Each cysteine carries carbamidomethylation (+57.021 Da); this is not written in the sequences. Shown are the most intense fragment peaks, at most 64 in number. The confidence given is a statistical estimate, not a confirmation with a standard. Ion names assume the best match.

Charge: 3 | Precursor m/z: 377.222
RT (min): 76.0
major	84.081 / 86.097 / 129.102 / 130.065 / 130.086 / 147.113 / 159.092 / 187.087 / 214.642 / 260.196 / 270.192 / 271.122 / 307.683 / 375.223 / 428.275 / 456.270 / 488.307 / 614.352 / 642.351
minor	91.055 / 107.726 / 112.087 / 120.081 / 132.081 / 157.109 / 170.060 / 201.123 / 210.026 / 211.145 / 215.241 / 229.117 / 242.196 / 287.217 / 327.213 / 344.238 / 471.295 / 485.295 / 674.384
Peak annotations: 147.113 is y1, 260.196 is y2, 375.223 is y3, 488.307 is y4, 674.384 is y5, 270.192 is b2, 456.270 is b3, 642.351 is b4, 129.102 is y1-H2O, 130.086 is y1-NH3, 242.196 is a2, 428.275 is a3, 614.352 is a4, 201.123 is internal-LD-CO, 229.117 is internal-LD, 84.081 is imm K-NH3, 86.097 is imm L/I, 112.087 is imm R-NH3, 159.092 is imm W
ID: RLWWLDLK
Confidence: 0.99
Next best: n/a
PTMs: none
Formula: C56H84N14O11
Monoisotopic mass: 1128.6444 Da
Residues the ladder does not order: R1-L2

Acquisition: The sample derives from Homo sapiens. The proteins had been digested by trypsin. The instrument in this experiment was Q Exactive HF.